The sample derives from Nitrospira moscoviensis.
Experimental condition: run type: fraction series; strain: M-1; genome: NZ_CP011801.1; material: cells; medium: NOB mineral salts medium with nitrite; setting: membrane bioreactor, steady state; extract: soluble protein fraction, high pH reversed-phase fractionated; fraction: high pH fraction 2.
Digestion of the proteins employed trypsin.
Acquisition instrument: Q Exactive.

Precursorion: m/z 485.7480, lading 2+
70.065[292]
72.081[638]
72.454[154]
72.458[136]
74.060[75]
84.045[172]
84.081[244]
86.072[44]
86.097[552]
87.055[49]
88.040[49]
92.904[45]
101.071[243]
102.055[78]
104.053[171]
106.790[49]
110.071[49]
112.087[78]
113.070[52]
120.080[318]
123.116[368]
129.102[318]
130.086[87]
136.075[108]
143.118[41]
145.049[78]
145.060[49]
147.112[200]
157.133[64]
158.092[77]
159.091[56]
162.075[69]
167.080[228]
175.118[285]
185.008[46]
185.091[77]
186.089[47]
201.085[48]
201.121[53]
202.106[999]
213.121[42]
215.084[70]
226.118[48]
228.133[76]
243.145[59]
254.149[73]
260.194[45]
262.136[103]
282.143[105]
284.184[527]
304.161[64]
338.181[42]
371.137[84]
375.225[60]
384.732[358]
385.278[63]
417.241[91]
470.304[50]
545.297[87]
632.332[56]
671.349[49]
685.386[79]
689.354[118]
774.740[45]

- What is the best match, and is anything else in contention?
  (-17.03)-QAVGSQLER (99%)

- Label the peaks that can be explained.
    72.081 imm V
  84.045 a1+
  86.097 imm L/I
  101.071 imm Q
  102.055 imm E
  112.087 imm R-NH3
  158.092 y1-NH3+
  175.118 y1+
  228.133 int(AVG)
  254.149 a3+
  282.143 b3+
  304.161 y2+
  417.241 y3+
  545.297 y4+
  632.332 y5+
  671.349 y6-H2O+
  689.354 y6+

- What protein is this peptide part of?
  asparagine synthase (glutamine-hydrolyzing) (NITMOv2_3397, A0A0K2GG08), residues 395 to 403.

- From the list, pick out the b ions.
  b3.